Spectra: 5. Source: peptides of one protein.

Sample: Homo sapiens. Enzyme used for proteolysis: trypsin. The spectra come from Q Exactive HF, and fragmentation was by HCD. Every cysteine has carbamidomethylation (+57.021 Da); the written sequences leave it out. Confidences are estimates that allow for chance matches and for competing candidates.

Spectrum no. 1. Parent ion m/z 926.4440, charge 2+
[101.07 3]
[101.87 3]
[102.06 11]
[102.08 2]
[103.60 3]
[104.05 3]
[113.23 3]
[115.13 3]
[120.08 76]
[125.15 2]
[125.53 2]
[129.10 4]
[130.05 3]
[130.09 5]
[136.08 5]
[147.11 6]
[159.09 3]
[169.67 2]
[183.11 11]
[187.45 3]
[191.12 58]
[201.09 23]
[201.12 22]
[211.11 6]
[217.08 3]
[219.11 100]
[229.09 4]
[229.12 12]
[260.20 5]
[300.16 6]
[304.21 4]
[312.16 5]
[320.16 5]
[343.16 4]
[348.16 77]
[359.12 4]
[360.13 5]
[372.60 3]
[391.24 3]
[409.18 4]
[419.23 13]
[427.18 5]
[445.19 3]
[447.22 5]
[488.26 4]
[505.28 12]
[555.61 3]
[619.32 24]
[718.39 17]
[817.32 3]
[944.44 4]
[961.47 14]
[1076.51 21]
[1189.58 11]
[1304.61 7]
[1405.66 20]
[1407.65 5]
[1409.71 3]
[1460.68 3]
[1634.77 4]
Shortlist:
- FAEVTDLDNEVNNMLK [99%]
What each peak is:
  102.06 imm(E)
  104.05 imm(M)
  120.08 imm(F)
  129.10 y(1)-H2O+
  130.09 y(1)-NH3+
  147.11 y(1)+
  183.11 VT-H2O internal
  191.12 a(2)+
  201.09 AE internal
  201.12 VT internal
  211.11 EV-H2O internal
  217.08 TD internal
  219.11 b(2)+
  229.09 NN internal
  229.12 EV internal
  260.20 y(2)+
  300.16 AEV internal
  320.16 a(3)+
  343.16 LDN internal
  348.16 b(3)+
  359.12 DNE internal
  360.13 NNM internal
  391.24 y(3)+
  419.23 a(4)+
  445.19 EVTD internal
  447.22 b(4)+
  488.26 y(4)-NH3+
  505.28 y(4)+
  619.32 y(5)+
  718.39 y(6)+
  944.44 y(8)-NH3+
  961.47 y(8)+
  1076.51 y(9)+
  1189.58 y(10)+
  1304.61 y(11)+
  1405.66 y(12)+

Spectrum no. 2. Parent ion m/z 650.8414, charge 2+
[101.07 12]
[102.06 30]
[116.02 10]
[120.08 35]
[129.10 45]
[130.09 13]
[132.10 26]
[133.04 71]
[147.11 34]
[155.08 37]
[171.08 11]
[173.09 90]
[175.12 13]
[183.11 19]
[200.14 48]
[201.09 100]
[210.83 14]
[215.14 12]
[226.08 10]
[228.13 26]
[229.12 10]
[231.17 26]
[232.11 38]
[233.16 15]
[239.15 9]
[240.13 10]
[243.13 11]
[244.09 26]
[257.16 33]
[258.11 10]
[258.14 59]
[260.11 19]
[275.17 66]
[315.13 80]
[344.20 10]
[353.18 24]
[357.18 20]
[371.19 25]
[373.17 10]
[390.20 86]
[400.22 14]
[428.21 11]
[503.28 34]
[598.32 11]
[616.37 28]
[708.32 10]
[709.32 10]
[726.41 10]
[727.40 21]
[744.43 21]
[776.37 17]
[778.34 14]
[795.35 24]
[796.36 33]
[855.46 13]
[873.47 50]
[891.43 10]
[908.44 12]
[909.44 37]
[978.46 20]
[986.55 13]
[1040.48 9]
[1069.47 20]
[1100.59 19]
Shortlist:
- AENLEQLIDQK [99%]
What each peak is:
  101.07 imm(Q)
  102.06 imm(E)
  129.10 y(1)-H2O+
  130.09 y(1)-NH3+
  147.11 y(1)+
  173.09 a(2)+
  200.14 NL-CO internal
  201.09 b(2)+
  215.14 LE-CO internal
  226.08 EN-H2O internal
  228.13 NL internal
  229.12 ID internal
  243.13 LE internal
  244.09 EN internal
  257.16 y(2)-H2O+
  258.11 EQ internal
  258.14 y(2)-NH3+
  275.17 y(2)+
  315.13 b(3)+
  353.18 LEQ-H2O internal
  357.18 ENL internal
  371.19 LEQ internal
  373.17 y(3)-NH3+
  390.20 y(3)+
  400.22 a(4)+
  428.21 b(4)+
  503.28 y(4)+
  616.37 y(5)+
  726.41 y(6)-H2O+
  727.40 y(6)-NH3+
  744.43 y(6)+
  855.46 y(7)-H2O+
  873.47 y(7)+
  986.55 y(8)+
  1100.59 y(9)+

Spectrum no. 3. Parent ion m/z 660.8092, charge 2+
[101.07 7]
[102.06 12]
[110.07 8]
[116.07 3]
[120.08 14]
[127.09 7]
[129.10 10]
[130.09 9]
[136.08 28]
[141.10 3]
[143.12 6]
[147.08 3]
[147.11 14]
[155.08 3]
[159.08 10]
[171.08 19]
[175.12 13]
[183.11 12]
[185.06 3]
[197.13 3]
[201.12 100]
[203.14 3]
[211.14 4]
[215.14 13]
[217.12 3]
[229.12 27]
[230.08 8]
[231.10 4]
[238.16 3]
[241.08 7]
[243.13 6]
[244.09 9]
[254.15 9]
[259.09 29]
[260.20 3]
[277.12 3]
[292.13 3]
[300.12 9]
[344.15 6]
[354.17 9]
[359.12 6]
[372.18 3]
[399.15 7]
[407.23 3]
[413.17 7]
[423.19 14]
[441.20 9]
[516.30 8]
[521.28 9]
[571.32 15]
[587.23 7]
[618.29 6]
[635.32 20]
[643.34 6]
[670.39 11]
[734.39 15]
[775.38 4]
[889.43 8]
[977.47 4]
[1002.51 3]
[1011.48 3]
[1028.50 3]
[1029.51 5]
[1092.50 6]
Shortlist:
- DLDNEVNNM[+15.9949]LK [99%]
What each peak is:
  102.06 imm(E)
  129.10 y(1)-H2O+
  130.09 y(1)-NH3+
  147.11 y(1)+
  201.12 a(2)+
  229.12 b(2)+
  260.20 y(2)+
  344.15 b(3)+
  359.12 DNE internal
  407.23 y(3)+
  521.28 y(4)+
  571.32 y(5)-CH4SO+
  587.23 b(5)+
  618.29 y(5)-NH3+
  635.32 y(5)+
  670.39 y(6)-CH4SO+
  734.39 y(6)+
  977.47 y(8)+
  1028.50 y(9)-CH4SO+
  1092.50 y(9)+

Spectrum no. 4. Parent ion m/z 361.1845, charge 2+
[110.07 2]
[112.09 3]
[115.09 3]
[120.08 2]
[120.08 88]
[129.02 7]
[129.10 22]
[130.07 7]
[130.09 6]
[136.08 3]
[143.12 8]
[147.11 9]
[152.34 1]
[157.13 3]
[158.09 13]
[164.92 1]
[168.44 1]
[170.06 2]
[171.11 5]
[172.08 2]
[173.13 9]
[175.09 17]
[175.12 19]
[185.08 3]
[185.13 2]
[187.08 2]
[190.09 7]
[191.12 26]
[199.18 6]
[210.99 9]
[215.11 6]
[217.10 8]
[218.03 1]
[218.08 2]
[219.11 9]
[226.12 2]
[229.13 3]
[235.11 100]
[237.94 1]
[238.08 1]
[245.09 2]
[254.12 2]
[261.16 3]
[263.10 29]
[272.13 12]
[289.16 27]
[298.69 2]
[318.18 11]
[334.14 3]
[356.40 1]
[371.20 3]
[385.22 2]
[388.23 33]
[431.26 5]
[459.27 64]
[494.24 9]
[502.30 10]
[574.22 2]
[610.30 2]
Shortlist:
- DFAVGGR [90%]
What each peak is:
  112.09 imm(R-NH3)
  120.08 imm(F)
  143.12 AV-CO internal
  158.09 y(1)-NH3+
  171.11 AV internal
  175.12 y(1)+
  191.12 FA-CO internal
  215.11 y(2)-NH3+
  219.11 FA internal
  235.11 a(2)+
  245.09 b(2)-H2O+
  263.10 b(2)+
  272.13 y(3)-NH3+
  289.16 y(3)+
  334.14 b(3)+
  371.20 y(4)-NH3+
  388.23 y(4)+
  459.27 y(5)+

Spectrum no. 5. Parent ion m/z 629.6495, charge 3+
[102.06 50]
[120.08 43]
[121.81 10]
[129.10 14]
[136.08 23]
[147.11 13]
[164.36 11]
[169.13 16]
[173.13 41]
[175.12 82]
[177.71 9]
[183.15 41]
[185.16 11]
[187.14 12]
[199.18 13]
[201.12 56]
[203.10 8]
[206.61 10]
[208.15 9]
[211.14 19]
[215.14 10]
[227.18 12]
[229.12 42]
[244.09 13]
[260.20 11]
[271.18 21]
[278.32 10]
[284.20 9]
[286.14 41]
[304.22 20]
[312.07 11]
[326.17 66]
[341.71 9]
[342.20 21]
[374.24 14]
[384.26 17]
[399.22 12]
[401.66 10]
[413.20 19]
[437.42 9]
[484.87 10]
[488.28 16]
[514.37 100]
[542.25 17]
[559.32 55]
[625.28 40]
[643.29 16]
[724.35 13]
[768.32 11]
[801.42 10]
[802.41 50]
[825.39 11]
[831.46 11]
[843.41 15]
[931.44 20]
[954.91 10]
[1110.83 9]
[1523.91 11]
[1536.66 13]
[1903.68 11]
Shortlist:
- LSPLDSETLENEANNIK [99%]
What each peak is:
  102.06 imm(E)
  129.10 y(1)-H2O+
  147.11 y(1)+
  173.13 a(2)+
  201.12 b(2)+
  260.20 y(2)+
  326.17 PLD internal
  374.24 y(3)+
  413.20 SPLD internal
  488.28 y(4)+
  542.25 PLDSE internal
  559.32 y(5)+
  643.29 PLDSET internal
  724.35 b(7)-H2O+
  802.41 y(7)+
  825.39 b(8)-H2O+
  843.41 b(8)+
  931.44 y(8)+

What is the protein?
Laminin subunit gamma-1 (LAMC1, P11047).